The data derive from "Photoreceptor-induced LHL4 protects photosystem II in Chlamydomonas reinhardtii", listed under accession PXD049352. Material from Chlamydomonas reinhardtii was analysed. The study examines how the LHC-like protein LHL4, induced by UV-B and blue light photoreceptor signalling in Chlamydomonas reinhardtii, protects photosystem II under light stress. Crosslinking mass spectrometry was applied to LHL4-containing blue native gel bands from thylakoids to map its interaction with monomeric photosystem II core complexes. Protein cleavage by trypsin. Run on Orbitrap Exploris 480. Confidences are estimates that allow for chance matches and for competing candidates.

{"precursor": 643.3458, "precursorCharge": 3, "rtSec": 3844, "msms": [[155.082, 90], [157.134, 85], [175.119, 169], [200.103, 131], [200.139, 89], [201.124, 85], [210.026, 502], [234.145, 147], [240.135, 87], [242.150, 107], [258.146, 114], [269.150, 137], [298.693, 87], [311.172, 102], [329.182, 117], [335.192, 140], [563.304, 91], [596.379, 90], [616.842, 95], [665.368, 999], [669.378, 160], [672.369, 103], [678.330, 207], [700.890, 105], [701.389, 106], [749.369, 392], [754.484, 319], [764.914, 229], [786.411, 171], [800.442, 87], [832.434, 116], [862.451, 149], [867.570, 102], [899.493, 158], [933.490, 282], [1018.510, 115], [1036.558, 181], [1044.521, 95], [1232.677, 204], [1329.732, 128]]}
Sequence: AGVTAGAAPPVHINPLTGER
Reliability: probable
Modifications: none
Chemical formula: C84H138N26O26
Monoisotopic mass: 1927.0276 Da
Precursor mass error: -6.2 ppm
Explained intensity: 50%
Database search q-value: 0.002
Organism: Chlamydomonas reinhardtii
Neutral mass: 1927.016 Da
Order not fixed by the main ion series: A1-T4, G6-A7, P10-V11, P15-E19
Peaks accounted for: [(175.119, "y1"), (200.103, "AGA internal"), (200.139, "a3"), (201.124, "VT internal"), (240.135, "AAP internal"), (258.146, "GVT internal"), (311.172, "b4-H2O"), (329.182, "b4"), (616.842, "y11^2"), (665.368, "y12^2"), (672.369, "y6"), (700.890, "y13^2"), (701.389, "y13^2 iso1"), (764.914, "y15^2"), (786.411, "y7"), (800.442, "y16^2"), (899.493, "y8"), (1036.558, "y9"), (1232.677, "y11"), (1329.732, "y12")]